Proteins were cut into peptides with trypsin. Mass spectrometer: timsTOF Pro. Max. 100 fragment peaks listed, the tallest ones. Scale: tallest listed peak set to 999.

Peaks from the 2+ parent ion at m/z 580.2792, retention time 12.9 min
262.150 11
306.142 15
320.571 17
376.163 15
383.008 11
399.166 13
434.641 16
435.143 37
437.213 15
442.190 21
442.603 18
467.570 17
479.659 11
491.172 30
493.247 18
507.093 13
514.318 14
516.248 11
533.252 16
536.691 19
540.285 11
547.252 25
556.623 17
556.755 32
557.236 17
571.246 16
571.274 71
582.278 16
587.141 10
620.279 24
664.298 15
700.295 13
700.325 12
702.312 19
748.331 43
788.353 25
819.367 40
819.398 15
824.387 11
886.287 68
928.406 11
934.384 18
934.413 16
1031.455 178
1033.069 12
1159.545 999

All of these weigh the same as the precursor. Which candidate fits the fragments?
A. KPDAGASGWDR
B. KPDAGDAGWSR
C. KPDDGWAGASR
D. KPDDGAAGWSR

A. Matched b and y ions per candidate: 7 for A, 5 for B, 4 for C and 4 for D.

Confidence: 99%
Ion assignments: [(533.252, "y4"), (620.279, "y5"), (748.331, "y7"), (819.367, "y8"), (934.413, "y9"), (1031.455, "y10"), (540.285, "b6"), (571.274, "precursor-H2O++"), (1159.545, "precursor")]